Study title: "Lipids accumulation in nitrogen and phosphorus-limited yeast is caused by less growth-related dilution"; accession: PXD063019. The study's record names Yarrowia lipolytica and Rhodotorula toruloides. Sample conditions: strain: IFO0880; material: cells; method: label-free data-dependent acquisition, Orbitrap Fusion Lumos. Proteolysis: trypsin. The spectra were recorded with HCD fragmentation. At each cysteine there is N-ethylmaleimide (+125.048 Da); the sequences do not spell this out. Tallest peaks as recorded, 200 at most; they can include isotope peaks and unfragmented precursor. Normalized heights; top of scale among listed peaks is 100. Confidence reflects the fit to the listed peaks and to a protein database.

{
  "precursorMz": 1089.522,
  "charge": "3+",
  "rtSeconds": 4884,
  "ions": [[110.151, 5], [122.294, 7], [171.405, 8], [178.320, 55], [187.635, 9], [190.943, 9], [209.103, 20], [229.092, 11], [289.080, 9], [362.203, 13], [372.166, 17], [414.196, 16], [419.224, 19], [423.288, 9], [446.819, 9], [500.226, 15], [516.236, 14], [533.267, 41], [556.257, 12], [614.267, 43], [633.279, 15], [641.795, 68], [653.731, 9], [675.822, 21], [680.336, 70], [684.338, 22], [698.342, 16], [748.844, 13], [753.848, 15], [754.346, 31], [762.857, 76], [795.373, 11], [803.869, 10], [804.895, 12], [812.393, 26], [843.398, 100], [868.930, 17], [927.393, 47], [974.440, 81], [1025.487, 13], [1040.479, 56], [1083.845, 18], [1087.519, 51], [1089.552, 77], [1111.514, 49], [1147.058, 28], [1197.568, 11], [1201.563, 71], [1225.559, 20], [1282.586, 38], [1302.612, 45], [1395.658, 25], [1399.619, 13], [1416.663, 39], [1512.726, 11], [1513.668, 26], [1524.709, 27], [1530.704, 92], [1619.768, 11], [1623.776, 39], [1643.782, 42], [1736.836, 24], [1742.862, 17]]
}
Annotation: {"209.10": "b2", "229.09": "internal NN", "362.20": "y3", "372.17": "b3", "414.20": "internal NGLE", "419.22": "y4", "500.23": "b4", "516.24": "y5-NH3", "533.27": "y5", "556.26": "b10^2", "614.27": "b5", "633.28": "b12-NH3^2", "641.80": "b12^2", "680.34": "y6", "698.34": "b13^2", "753.85": "b14-H2O^2", "754.35": "b14-NH3^2", "762.86": "b14^2", "803.87": "b15-NH3^2", "812.39": "b15^2", "843.40": "y7", "868.93": "b16^2", "927.39": "b8", "974.44": "y8", "1040.48": "b9", "1083.85": "prec-NH3^3", "1087.52": "y9", "1111.51": "b10", "1147.06": "b21^2", "1197.57": "a11", "1201.56": "y10", "1225.56": "b11", "1282.59": "b12", "1302.61": "y11", "1395.66": "b13", "1399.62": "y12-NH3", "1416.66": "y12", "1513.67": "y13-NH3", "1524.71": "b14", "1530.70": "y13", "1623.78": "b15", "1643.78": "y14", "1742.86": "y15"}
Interpretation: AHYQNPSELANGLEVINNTNLMYFNGSQK
Match confidence: 99%
Not ruled out: none found
Modified residues: none
Formula: C142H216N40O47S
Backbone bonds with an ion: 23 of 28
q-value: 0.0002
Order not fixed by the main ion series: A1-H2, P6-E8, S27-K29